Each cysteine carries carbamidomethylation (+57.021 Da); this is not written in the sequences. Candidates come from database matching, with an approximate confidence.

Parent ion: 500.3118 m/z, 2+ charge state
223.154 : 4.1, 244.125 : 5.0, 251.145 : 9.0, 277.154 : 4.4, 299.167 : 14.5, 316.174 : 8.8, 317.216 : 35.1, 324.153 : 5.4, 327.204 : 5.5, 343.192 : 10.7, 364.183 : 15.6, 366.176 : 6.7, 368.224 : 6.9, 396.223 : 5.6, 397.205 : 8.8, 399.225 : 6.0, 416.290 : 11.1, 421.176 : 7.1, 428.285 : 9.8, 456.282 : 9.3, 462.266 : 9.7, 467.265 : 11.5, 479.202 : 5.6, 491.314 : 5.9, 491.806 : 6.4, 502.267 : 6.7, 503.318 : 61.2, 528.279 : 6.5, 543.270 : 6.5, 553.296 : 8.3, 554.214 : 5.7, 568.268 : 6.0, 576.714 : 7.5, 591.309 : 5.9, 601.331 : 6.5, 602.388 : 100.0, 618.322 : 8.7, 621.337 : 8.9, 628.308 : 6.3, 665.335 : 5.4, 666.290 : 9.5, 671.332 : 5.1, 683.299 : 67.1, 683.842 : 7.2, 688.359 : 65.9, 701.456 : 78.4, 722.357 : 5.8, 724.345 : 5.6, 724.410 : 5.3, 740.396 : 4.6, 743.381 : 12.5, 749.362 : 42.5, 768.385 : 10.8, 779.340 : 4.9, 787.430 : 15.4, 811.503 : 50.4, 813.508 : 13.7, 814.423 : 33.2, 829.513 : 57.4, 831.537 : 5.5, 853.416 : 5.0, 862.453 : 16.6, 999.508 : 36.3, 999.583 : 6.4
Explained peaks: 317.216 [y3+ +GIK], 416.290 [y4+ +V], 503.318 [y5+ +S], 602.388 [y6+ +V], 701.456 [y7+ +V], 829.513 [y8+ +Q], 299.167 [b3+ +GIQ], 811.503 [y8-H2O+], 491.314 [p-H2O++], 491.806 [p-NH3++], 327.204 [internal QVV]
Likeliest peptide: GIQVVSVGIK - almost certain, 99%
Mods: none
Calculated mass: 998.6124 Da
Precursor mass error: -3.4 ppm
Intensity explained: 41%
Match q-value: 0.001
Source protein: Collagen alpha-1(VI) chain (COL6A1, P12109)
Protein positions: 748-757
Taxon: Homo sapiens
Precursor neutral mass: 998.609 Da
Peptide ends: one end was not made by the enzyme
Residues the ladder does not order: G1-I2, G8-K10

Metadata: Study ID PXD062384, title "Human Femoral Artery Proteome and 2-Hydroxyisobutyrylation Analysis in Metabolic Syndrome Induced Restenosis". Sample from Homo sapiens. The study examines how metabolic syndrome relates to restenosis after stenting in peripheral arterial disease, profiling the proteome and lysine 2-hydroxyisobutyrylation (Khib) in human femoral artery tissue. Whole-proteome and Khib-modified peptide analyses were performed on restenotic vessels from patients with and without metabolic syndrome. Digestion of the proteins employed trypsin. The experiment used timsTOF Pro as its mass spectrometer. Charge deconvolution was applied to those fragments whose charge was readable.